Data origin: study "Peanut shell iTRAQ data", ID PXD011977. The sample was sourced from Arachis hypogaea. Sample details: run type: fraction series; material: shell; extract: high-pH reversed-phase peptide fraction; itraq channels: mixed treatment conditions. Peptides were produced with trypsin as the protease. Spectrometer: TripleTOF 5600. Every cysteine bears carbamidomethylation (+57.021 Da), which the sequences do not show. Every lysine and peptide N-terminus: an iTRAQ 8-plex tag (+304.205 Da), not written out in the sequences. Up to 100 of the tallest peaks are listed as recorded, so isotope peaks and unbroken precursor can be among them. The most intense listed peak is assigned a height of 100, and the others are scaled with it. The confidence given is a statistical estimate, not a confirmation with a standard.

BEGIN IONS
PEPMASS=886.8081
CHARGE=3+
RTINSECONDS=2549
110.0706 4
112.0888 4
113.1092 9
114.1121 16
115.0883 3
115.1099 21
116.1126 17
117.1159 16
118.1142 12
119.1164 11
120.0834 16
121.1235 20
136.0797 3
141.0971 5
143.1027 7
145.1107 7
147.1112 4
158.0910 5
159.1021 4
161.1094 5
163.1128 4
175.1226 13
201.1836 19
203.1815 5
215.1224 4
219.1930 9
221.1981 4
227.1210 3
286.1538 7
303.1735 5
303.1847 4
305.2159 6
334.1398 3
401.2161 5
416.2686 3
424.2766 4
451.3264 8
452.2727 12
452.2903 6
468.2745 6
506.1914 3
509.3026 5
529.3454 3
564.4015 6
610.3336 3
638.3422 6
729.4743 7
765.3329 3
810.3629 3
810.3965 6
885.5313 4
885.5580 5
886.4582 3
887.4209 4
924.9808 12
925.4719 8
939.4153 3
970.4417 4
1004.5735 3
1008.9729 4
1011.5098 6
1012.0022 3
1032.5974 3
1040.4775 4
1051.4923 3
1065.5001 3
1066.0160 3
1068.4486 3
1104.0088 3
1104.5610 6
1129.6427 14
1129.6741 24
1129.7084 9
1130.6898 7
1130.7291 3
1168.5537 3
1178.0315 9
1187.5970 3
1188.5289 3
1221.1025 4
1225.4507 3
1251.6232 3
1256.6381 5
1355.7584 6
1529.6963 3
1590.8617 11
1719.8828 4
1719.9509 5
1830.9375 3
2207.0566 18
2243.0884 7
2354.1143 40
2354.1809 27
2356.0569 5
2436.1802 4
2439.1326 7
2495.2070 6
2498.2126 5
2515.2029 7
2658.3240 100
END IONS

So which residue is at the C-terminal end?
Arginine (R).

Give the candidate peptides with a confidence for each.
  FGEGDEESMSRPFGVSLLIAGR, probability 0.99

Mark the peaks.
113.1092 reporter ion, 114.1121 reporter ion, 115.1099 reporter ion, 116.1126 reporter ion, 117.1159 reporter ion, 118.1142 reporter ion, 119.1164 reporter ion, 158.0910 y1-NH3, 286.1538 y3-NH3, 303.1735 y3, 401.2161 int. PFGV, 416.2686 y4, 452.2727 b1, 509.3026 b2, 529.3454 y5, 638.3422 b3, 729.4743 y7, 765.3329 b11²⁺, 810.3965 b5, 924.9808 y17²⁺, 1008.9729 b16²⁺, 1065.5001 b17²⁺, 1129.6741 y11, 1355.7584 y13-NH3, 1529.6963 b11, 1590.8617 y15, 1719.9509 y16, 1830.9375 y17-H2O, 2207.0566 y21, 2243.0884 b18

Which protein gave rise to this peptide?
Proteasome subunit alpha type (DS421_19g670910, A0A6B9VCC4), residues 123 to 144.

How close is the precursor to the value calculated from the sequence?
We calculate m/z 886.7881, so the error is +22.5 ppm.

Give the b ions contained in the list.
b1, b2, b3, b5, b11, b16, b17 and b18.

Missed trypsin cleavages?
There are none.